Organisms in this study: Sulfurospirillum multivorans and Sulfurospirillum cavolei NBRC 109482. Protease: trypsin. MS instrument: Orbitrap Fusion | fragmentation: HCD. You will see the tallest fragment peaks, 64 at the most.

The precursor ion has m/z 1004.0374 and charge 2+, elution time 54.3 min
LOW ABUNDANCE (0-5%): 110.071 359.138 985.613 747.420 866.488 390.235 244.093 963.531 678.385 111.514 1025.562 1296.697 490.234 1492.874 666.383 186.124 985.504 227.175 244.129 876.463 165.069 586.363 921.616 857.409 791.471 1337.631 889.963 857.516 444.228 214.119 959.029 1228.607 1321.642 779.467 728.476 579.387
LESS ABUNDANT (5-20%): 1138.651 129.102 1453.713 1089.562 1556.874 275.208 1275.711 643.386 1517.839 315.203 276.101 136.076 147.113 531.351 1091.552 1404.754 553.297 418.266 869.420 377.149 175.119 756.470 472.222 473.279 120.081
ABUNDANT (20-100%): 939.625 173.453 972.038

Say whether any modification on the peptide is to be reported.
Yes, as follows: oxidation on M1.

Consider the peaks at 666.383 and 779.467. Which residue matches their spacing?
They sit 113.084 apart, and that matches leucine or isoleucine (L/I) (residue mass 113.084).

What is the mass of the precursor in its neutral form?
It is 2006.060 Da, since (m/z − 1.00728) × 2 gives that value.

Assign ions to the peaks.
147.113 y1 +K, 275.208 y2 +K, 390.235 y3 +D, 553.297 y4 +Y, 666.383 y5 +L, 779.467 y6 +L, 1138.651 y9 +PYV, 1275.711 y10 +H, 1404.754 y11 +E, 1517.839 y12 +L, 866.488 y14^2+ +TI, 276.101 b2 +M(ox)Q, 377.149 b3 +T, 490.234 b4 +I, 869.420 b7 +LEH, 1228.607 b10 +PYV, 129.102 y1-H2O, 359.138 b3-H2O, 472.222 b4-H2O, 972.038 precursor-CH4SO^2+, 473.279 int PYVL, 586.363 int PYVLL, 110.071 H immonium, 136.076 Y immonium

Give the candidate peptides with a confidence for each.
1. M(ox)QTILEHPYVLLYDKK: 0.99

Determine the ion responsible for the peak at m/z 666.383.
For m/z 666.383, the assignment is y5: the last 5 residues (LYDKK), charge 1+.

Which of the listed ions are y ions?
y1, y2, y3, y4, y5, y6, y9, y10, y11, y12 and y14.